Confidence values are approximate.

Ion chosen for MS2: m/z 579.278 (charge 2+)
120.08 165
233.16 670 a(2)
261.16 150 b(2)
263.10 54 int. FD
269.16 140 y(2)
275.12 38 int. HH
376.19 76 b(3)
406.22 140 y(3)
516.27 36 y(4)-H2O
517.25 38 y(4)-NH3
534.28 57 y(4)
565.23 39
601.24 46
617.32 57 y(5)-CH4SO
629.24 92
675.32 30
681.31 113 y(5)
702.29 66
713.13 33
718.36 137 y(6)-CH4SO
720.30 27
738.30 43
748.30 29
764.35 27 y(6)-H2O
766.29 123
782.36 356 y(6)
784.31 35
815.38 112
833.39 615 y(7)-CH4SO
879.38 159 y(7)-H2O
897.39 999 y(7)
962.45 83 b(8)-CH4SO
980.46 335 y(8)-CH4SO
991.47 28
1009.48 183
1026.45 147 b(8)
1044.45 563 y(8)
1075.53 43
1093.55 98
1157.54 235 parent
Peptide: LFDTM(ox)QHHL (high, 99%)
Molecular formula: C51H76N14O15S
Calculated monoisotopic mass: 1156.5335 Da
Bonds covered: 8 of 8
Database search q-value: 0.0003
Source protein: Microtubule-associated protein 1B (MAP1B, P46821)
Neutral mass: 1156.541 Da
Order not fixed by the main ion series: none

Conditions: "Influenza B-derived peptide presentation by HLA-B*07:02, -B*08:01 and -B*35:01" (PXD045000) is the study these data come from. Sample organism: Homo sapiens. Experimental condition: strain: C1R.B*35:01; material: B-lymphoblastoid cells; genotype: transfected with HLA-B*35:01; treatment: uninfected; extract: HLA class I peptides immunopurified with W6/32 antibody; fraction: pool 8. Enzyme: none (no digestion step). Instrument for these spectra: Q Exactive.